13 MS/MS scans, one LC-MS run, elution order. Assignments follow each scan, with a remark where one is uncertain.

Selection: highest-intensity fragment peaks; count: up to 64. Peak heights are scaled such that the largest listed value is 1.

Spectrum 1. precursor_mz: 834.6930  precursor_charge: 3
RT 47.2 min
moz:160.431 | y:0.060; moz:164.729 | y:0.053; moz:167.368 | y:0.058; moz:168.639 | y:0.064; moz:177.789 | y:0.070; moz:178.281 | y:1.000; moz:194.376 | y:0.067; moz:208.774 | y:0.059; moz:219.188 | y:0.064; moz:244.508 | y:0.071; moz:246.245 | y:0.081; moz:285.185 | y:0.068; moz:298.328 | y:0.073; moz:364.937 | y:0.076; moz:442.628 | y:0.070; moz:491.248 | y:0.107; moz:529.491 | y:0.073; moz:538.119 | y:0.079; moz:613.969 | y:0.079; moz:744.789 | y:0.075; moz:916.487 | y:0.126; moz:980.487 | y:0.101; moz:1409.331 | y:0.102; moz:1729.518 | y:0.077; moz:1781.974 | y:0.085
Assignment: not identified

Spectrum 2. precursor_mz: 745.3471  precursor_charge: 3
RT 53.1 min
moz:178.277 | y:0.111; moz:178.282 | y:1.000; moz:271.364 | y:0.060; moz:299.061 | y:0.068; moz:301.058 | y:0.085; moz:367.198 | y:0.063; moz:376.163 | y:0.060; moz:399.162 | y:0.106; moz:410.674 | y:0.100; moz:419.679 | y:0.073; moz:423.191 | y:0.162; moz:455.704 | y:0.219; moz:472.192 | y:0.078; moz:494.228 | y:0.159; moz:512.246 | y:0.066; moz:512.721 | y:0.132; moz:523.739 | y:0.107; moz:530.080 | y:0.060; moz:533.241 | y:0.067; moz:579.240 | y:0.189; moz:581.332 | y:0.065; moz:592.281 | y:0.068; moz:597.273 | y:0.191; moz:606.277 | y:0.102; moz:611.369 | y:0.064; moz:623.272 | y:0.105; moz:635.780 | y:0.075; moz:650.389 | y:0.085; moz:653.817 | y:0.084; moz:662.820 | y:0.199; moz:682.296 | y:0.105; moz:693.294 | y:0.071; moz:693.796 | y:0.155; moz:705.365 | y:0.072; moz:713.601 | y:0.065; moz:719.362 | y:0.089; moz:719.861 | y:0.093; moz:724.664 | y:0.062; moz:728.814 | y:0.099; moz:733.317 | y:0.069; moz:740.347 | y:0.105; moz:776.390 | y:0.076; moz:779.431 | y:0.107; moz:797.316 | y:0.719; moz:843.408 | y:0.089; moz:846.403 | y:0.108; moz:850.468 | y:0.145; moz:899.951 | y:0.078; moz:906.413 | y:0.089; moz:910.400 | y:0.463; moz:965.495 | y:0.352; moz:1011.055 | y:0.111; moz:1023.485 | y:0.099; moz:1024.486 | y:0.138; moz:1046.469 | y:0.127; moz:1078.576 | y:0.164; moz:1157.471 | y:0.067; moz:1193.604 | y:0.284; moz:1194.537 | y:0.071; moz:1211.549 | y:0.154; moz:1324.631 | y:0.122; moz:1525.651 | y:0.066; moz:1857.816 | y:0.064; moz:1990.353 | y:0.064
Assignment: YYHNNLTGTFILC[+71.0371]EAM[+15.9949]EK
Posterior probability: 0.90
Taxon: Bacillus subtilis
Assignments: 797.316 (y(6)), 910.400 (y(7)), 455.704 (y(7)(2+)), 662.820 (b(11)(2+)), 597.273 (b(10)-18(2+)), 423.191 (y(3)), 494.228 (y(4)), 1211.549 (b(10)), 1046.469 (b(9)-18), 1324.631 (b(11)), 846.403 (y(7)-64), 523.739 (b(9)-18(2+)), 399.162 (y(6)(2+)), 623.272 (y(5)), 606.277 (b(10)(2+)), 1023.485 (y(8)), 719.861 (b(12)(2+) isotope), 719.362 (b(12)(2+)), 906.413 (b(7)), 653.817 (b(11)-18(2+)), 733.317 (y(6)-64), 512.246 (y(8)(2+))

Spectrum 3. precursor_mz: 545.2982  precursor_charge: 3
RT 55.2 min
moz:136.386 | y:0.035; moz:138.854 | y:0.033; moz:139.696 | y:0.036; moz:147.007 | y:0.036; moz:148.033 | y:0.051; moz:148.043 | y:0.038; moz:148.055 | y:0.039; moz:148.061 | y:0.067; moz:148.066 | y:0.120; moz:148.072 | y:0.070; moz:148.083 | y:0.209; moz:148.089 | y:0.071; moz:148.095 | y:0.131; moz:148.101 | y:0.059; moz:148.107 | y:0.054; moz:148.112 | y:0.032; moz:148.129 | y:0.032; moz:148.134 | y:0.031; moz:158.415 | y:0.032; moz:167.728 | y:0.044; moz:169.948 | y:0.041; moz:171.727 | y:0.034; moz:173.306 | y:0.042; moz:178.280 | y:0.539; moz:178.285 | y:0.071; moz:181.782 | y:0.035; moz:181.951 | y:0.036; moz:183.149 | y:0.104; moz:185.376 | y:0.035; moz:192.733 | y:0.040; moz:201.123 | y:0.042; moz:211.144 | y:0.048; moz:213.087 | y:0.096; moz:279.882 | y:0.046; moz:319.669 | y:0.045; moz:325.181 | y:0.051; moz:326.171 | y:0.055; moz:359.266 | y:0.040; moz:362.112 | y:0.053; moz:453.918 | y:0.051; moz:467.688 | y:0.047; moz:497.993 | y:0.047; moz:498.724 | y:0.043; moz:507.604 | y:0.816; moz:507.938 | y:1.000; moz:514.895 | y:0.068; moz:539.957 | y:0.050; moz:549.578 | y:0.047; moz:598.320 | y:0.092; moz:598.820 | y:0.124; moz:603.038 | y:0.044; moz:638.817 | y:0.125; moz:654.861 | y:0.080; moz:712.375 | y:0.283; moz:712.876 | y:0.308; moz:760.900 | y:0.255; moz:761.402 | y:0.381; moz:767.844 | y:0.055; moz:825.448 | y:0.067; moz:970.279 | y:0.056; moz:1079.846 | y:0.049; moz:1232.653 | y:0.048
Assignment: none found

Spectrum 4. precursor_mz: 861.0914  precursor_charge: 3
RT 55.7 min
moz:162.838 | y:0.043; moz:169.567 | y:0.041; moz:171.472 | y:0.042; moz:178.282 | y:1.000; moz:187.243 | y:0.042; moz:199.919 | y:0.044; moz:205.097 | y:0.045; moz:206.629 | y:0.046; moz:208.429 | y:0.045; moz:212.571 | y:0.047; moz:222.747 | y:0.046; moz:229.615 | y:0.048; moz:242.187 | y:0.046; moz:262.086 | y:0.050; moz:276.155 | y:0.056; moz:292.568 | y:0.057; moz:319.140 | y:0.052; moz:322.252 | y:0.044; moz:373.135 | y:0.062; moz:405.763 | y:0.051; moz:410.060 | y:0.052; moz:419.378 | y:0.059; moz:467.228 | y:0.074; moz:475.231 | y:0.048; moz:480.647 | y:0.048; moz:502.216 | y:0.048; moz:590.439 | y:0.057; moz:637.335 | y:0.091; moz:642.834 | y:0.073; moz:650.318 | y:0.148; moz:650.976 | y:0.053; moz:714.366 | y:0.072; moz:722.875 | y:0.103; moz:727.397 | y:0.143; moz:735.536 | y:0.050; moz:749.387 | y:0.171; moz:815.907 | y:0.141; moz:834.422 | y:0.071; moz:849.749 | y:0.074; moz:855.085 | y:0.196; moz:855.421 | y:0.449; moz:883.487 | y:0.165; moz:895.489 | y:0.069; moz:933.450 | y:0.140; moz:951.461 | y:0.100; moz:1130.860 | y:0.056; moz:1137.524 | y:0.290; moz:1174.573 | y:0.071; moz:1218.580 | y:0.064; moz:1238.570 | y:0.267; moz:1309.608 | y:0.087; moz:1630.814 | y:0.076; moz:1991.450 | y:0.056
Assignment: MKEYAQSIGEEAEIWAVGQDKAK
Posterior probability: 0.60
Close rivals: something unlisted (confidence 0.40)
Assignments: 855.421 (p-17(3+)), 1137.524 (b(10)), 855.085 (p-18(3+)), 815.907 (y(15)(2+)), 933.450 (b(8)-18), 722.875 (y(13)(2+)), 951.461 (b(8)), 1630.814 (y(15)), 467.228 (b(8)-18(2+)), 714.366 (y(13)-17(2+))

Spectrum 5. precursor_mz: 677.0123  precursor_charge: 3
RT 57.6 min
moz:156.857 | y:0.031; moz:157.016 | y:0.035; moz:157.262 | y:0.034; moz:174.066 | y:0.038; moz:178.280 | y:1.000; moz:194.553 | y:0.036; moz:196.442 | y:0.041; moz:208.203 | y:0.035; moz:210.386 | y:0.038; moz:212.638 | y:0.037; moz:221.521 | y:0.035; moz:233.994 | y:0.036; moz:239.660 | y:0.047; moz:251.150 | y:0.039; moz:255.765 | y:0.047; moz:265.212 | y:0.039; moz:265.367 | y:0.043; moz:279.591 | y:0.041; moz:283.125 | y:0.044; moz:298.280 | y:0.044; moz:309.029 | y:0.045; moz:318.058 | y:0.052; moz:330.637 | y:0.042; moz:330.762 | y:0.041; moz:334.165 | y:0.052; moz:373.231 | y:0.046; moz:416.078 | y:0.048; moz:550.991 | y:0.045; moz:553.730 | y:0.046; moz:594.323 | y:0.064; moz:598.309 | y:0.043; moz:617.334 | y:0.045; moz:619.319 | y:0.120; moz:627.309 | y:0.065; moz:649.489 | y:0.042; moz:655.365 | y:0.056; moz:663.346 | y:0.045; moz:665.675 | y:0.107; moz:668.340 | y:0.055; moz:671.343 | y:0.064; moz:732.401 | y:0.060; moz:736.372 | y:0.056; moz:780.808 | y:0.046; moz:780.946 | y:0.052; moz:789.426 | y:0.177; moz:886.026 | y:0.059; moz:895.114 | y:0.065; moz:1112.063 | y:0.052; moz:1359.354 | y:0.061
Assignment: unidentified

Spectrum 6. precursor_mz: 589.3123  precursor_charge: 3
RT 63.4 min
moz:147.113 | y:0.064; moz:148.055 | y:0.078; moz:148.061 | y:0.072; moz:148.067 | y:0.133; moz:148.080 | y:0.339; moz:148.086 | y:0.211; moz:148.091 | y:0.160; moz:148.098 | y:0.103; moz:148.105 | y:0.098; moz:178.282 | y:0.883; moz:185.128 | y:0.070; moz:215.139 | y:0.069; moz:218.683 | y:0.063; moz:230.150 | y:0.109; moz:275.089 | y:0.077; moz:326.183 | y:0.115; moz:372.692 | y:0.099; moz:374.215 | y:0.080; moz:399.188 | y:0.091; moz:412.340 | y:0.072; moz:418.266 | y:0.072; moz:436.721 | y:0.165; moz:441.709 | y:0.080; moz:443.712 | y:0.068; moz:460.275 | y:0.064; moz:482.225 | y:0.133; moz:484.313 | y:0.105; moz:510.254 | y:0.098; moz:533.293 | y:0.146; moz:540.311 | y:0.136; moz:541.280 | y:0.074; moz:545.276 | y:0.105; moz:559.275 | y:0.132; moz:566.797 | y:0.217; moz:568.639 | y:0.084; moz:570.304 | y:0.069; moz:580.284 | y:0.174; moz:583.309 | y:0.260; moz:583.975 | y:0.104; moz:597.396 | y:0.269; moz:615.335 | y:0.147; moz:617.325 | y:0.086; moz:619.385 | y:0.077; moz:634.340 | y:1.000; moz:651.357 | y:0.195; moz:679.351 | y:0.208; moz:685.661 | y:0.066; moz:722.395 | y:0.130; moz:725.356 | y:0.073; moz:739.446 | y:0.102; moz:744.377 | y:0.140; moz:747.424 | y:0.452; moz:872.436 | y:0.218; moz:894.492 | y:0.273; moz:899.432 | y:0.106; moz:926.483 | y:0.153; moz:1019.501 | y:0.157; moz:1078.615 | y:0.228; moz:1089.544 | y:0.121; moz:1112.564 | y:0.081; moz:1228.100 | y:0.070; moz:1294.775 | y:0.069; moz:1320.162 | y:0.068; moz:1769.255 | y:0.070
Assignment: unassigned
Several fragments fit a peptide of similar m/z: GVHTNAVYGFAMILM[+15.9949]K, 3+, precursor 589.97. Ions: 147.113 (y(1)), 580.284 (b(6)), 651.357 (y(5)), 679.351 (b(7)), 722.395 (y(6)), 899.432 (b(9)), 926.483 (y(8)), 1089.544 (y(9))

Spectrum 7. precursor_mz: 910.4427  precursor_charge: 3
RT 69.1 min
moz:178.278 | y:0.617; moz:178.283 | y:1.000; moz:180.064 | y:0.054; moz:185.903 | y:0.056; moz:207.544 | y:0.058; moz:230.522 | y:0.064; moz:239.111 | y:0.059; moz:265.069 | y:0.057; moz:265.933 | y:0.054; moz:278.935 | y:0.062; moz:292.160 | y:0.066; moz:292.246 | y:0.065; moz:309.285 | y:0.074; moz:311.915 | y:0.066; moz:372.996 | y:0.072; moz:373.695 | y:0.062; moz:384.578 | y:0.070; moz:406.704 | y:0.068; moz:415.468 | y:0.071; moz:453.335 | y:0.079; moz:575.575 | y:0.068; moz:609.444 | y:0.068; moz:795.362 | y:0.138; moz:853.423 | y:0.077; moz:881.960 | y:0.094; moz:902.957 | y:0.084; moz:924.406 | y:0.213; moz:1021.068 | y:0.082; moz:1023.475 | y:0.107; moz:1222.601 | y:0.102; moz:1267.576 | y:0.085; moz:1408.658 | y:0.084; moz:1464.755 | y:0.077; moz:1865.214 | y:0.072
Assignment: no peptide assigned

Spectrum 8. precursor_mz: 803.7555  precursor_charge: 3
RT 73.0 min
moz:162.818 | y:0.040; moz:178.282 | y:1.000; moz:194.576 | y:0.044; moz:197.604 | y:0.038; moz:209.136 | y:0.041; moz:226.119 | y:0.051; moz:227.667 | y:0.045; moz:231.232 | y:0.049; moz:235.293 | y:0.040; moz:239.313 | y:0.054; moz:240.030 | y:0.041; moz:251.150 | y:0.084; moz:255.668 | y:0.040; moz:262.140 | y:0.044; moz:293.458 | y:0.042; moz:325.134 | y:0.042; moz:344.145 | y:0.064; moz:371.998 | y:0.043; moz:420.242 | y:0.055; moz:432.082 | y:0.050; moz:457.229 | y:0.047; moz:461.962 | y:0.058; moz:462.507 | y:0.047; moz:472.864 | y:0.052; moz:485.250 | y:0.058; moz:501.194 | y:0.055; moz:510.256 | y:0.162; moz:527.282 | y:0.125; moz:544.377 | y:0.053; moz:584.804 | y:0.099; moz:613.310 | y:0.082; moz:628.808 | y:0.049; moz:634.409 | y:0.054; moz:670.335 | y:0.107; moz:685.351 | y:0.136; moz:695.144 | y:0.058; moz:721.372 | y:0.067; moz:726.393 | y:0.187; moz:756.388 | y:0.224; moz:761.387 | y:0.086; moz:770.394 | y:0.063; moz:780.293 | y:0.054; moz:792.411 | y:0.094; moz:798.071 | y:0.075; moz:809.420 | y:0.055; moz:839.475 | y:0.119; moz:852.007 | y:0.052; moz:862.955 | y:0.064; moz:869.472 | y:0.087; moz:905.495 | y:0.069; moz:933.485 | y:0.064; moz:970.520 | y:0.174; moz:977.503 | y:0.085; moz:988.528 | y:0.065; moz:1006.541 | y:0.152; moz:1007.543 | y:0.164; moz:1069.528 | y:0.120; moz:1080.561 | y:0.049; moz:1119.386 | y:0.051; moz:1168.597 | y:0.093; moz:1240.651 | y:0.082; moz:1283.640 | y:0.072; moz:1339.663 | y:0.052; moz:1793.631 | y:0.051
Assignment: no reliable match

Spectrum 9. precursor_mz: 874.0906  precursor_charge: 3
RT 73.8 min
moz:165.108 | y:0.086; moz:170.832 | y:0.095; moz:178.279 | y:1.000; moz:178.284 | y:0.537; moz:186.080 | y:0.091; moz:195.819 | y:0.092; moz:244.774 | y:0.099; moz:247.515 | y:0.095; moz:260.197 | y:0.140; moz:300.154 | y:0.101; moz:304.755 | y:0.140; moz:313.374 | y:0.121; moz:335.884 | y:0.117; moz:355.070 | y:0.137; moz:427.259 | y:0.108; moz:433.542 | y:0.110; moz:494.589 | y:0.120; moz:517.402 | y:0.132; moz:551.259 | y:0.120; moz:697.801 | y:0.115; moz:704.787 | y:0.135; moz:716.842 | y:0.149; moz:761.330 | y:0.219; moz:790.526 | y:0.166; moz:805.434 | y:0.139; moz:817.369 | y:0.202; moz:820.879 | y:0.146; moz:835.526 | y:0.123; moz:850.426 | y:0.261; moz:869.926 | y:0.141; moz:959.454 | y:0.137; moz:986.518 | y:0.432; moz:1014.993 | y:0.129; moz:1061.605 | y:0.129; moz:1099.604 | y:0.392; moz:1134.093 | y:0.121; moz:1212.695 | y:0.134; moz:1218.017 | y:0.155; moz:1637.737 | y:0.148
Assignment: not identified

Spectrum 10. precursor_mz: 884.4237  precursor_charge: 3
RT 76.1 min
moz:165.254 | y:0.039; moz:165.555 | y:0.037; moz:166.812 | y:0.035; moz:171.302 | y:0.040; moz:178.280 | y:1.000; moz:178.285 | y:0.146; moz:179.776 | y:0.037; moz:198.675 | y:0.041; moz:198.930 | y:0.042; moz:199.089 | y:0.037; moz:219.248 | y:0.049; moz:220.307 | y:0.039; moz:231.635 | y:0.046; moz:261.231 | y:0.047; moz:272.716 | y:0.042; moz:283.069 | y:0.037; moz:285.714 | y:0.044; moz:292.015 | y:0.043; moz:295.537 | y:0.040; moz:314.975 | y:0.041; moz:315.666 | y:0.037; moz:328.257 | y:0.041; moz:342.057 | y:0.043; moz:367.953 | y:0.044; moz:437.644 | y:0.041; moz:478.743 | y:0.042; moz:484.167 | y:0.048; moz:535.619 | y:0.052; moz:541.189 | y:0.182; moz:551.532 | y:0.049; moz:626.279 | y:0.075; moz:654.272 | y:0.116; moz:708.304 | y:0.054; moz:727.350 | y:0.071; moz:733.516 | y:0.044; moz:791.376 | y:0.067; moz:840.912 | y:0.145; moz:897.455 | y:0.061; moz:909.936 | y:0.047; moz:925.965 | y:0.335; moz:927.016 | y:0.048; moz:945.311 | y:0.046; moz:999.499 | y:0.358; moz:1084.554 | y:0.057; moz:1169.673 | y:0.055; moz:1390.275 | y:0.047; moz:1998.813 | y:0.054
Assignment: [-17.0265]-QDEQGLFGIVQGGEYEDLRTQSAK
Posterior probability: 0.90
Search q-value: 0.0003 | Taxon: Bacillus subtilis
Assignments: 999.499 (y(18)(2+)), 925.965 (y(17)(2+)), 541.189 (b(5)), 840.912 (y(15)(2+)), 654.272 (b(6)), 626.279 (a(6)), 727.350 (y(13)(2+)), 791.376 (y(14)(2+)), 897.455 (y(16)(2+)), 1084.554 (y(20)(2+)), 484.167 (b(4))

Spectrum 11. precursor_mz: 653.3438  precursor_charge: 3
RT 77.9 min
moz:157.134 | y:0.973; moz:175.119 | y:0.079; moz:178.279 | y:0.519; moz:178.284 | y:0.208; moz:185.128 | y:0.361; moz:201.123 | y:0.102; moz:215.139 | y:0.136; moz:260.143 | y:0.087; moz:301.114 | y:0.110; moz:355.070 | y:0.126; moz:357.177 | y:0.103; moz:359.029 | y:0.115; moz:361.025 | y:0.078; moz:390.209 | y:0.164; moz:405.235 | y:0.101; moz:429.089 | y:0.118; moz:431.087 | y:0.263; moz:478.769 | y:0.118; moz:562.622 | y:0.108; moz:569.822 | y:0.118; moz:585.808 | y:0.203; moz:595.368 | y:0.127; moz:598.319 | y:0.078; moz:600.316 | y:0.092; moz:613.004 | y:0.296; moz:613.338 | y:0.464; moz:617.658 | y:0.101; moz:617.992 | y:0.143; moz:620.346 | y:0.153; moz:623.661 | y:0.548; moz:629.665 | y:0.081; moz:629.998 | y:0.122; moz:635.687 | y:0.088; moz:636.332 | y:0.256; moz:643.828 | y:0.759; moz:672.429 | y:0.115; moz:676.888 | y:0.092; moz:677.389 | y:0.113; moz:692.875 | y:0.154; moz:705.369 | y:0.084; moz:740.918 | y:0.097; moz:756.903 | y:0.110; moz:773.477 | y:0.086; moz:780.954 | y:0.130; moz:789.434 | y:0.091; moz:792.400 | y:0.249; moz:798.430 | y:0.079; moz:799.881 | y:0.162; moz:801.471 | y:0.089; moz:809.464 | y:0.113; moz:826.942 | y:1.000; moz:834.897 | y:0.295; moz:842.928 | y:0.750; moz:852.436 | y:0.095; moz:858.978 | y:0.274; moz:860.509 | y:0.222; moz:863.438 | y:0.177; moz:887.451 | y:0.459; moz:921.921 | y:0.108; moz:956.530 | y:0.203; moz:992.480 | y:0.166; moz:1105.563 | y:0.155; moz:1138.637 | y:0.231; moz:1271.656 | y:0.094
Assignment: none found

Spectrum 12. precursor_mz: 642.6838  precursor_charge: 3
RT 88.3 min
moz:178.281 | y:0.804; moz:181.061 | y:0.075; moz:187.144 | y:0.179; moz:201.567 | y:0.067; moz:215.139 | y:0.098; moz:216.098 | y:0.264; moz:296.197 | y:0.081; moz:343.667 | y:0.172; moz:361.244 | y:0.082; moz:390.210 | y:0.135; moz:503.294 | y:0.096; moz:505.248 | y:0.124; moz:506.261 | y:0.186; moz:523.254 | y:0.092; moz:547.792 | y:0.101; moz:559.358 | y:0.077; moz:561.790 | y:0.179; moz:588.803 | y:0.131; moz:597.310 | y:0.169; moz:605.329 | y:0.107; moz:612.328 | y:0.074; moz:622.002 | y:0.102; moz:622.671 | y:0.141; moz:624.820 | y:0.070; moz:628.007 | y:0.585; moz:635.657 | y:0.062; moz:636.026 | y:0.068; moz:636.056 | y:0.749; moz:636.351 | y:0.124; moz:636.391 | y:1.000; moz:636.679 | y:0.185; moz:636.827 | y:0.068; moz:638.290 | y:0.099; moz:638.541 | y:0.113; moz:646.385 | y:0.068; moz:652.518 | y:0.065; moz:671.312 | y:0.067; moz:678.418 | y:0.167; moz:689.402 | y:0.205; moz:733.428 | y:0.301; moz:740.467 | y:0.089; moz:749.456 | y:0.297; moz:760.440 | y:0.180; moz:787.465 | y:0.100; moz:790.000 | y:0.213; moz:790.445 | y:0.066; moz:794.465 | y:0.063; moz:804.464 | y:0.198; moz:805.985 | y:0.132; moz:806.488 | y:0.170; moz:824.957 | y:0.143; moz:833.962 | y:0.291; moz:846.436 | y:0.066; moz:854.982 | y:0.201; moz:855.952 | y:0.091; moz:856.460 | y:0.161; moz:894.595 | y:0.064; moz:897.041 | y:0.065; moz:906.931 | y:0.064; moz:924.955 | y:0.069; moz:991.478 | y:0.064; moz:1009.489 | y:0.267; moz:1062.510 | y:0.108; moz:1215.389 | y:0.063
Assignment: unknown

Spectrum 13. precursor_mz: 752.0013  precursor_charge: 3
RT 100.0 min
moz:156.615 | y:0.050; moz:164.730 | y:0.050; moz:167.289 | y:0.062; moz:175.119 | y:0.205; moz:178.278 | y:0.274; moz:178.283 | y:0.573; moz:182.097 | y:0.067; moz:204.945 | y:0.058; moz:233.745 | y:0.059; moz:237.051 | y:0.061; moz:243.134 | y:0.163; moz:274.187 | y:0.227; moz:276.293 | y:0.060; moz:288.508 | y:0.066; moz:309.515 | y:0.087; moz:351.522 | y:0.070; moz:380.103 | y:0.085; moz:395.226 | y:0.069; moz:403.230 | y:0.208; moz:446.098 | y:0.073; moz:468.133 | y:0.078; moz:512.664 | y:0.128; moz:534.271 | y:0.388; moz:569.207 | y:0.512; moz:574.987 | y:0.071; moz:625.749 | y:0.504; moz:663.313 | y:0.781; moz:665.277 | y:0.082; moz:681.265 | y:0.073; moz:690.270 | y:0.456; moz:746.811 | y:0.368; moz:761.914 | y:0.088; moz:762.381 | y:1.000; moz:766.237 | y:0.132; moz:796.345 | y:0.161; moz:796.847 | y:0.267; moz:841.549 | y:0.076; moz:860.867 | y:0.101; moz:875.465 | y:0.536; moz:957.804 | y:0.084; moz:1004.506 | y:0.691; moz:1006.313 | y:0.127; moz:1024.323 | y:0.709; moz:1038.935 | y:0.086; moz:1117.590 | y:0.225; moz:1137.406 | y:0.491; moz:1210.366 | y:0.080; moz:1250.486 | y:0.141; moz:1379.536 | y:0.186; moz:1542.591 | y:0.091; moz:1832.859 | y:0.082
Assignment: C[+71.0371]DM[+15.9949]VDDEELLELVEMEVR
Posterior probability: 0.90
Taxon: Bacillus subtilis
Assignments: 762.381 (y(6)), 663.313 (y(5)), 1024.323 (b(8)), 1004.506 (y(8)), 875.465 (y(7)), 1137.406 (b(9)), 534.271 (y(4)), 274.187 (y(2)), 1117.590 (y(9)), 403.230 (y(3)), 175.119 (y(1)), 1379.536 (b(11)), 243.134 (EL internal), 1250.486 (b(10)), 766.237 (b(6)), 1006.313 (b(8)-18)

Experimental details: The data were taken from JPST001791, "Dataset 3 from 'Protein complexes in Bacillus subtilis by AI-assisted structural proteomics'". The sample was prepared from Bacillus subtilis subsp. subtilis str. 168. The sample: strain: 168; material: cells, soluble proteome; treatment: in-cell crosslinking with DSSO; extract: crosslinked peptides enriched by cation exchange and size exclusion chromatography. Proteins were cut into peptides with trypsin. Run on Orbitrap Fusion Lumos.